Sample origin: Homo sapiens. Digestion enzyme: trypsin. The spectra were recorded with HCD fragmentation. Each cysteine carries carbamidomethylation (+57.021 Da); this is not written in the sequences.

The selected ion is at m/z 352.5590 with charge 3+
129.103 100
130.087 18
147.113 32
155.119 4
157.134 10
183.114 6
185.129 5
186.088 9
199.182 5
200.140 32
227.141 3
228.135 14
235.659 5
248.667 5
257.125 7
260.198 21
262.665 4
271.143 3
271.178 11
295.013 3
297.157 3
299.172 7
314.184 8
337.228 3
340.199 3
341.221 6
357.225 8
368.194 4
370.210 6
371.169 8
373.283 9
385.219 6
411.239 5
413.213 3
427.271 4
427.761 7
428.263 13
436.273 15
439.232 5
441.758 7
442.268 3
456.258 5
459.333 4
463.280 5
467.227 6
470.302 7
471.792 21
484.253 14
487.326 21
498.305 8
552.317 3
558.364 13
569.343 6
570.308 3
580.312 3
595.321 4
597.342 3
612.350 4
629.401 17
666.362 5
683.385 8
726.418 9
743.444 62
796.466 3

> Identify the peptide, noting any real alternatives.
1) IAKNAANLIK (very high)

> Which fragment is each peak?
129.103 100 y1-H2O
130.087 18 y1-NH3
147.113 32 y1
155.119 4 unassigned
157.134 10 a2
183.114 6 unassigned
185.129 5 b2
186.088 9 NA internal
199.182 5 unassigned
200.140 32 AK internal
227.141 3 unassigned
228.135 14 NL internal
235.659 5 unassigned
248.667 5 unassigned
257.125 7 NAA internal
260.198 21 y2
262.665 4 unassigned
271.143 3 unassigned
271.178 11 unassigned
295.013 3 unassigned
297.157 3 unassigned
299.172 7 ANL internal
314.184 8 AKN internal
337.228 3 unassigned
340.199 3 unassigned
341.221 6 NLI internal
357.225 8 unassigned
368.194 4 unassigned
370.210 6 AANL internal
371.169 8 NAAN internal
373.283 9 y3
385.219 6 AKNA internal
411.239 5 unassigned
413.213 3 unassigned
427.271 4 b4
427.761 7 y8-NH3²⁺
428.263 13 unassigned
436.273 15 y8²⁺
439.232 5 unassigned
441.758 7 unassigned
442.268 3 unassigned
456.258 5 unassigned
459.333 4 unassigned
463.280 5 y9-NH3²⁺
467.227 6 unassigned
470.302 7 y4-NH3
471.792 21 y9²⁺
484.253 14 unassigned
487.326 21 y4
498.305 8 b5
552.317 3 b6-NH3
558.364 13 y5
569.343 6 b6
570.308 3 unassigned
580.312 3 unassigned
595.321 4 unassigned
597.342 3 unassigned
612.350 4 unassigned
629.401 17 y6
666.362 5 b7-NH3
683.385 8 b7
726.418 9 y7-NH3
743.444 62 y7
796.466 3 b8

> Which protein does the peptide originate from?
cGMP-dependent protein kinase 1 (PRKG1, Q13976), residues 583 to 592.

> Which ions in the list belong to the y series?
y1, y2, y3, y4, y5, y6, y7, y8 and y9.

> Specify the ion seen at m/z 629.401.
Identity of m/z 629.401: y6 - the last 6 residues (AANLIK), charge 1+.

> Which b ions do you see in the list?
b2, b4, b5, b6, b7 and b8.